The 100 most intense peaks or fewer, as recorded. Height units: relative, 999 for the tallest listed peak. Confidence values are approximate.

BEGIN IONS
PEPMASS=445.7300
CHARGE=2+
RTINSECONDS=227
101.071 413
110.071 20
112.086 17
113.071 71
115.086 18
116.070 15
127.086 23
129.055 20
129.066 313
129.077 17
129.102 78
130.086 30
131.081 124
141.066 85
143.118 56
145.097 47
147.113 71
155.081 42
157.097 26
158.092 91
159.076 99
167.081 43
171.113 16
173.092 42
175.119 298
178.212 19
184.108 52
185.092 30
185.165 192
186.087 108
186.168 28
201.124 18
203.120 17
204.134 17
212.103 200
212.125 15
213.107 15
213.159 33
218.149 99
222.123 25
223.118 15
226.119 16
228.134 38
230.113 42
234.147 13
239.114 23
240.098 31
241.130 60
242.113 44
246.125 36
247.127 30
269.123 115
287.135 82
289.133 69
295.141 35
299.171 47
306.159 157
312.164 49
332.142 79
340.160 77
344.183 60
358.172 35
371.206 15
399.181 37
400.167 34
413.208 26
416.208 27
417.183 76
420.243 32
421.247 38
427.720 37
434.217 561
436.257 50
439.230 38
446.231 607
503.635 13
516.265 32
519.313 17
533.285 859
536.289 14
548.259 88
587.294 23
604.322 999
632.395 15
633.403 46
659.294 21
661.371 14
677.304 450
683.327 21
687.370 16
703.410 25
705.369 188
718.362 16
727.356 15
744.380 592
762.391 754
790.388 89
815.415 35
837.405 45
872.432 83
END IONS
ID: GAGTAVQMR (0.99)
Molecular formula: C35H63N13O12S
Calculated monoisotopic mass: 889.4440 Da
Error: +1.6 ppm
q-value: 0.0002
Precursor neutral mass: 889.445 Da
Stretches of unproven order: G1-A2
Interpreted peaks:
- a2+, 101.07
- R-NH3 immonium, 112.09
- b2+, 129.07
- internal GT-CO, 131.08
- internal GT-H2O, 141.07
- internal AV-CO, 143.12
- internal TA-CO, 145.10
- internal TA-H2O, 155.08
- a3+, 158.09
- internal GT, 159.08
- internal AV, 171.11
- internal TA, 173.09
- y1+, 175.12
- b3+, 186.09
- internal AGT-H2O, 212.10
- internal AGT-H2O M+1, 213.11
- internal VQ, 228.13
- internal AGT, 230.11
- b4-H2O+, 269.12
- b4+, 287.14
- y2-NH3+, 289.13
- internal AVQ, 299.17
- y2+, 306.16
- b5-H2O+, 340.16
- y6-H2O++, 344.18
- b5+, 358.17
- y3-H2O+, 416.21
- y3+, 434.22
- b6-H2O+, 439.23
- y4+, 533.29
- y5-NH3+, 587.29
- y5+, 604.32
- y6+, 705.37
- y7-H2O+, 744.38
- y7+, 762.39
- y8-H2O+, 815.42

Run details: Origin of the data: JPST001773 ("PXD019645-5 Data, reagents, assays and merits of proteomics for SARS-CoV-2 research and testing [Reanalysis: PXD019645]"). Proteins were proteolysed with trypsin. The experiment used Orbitrap Fusion Lumos as its mass spectrometer.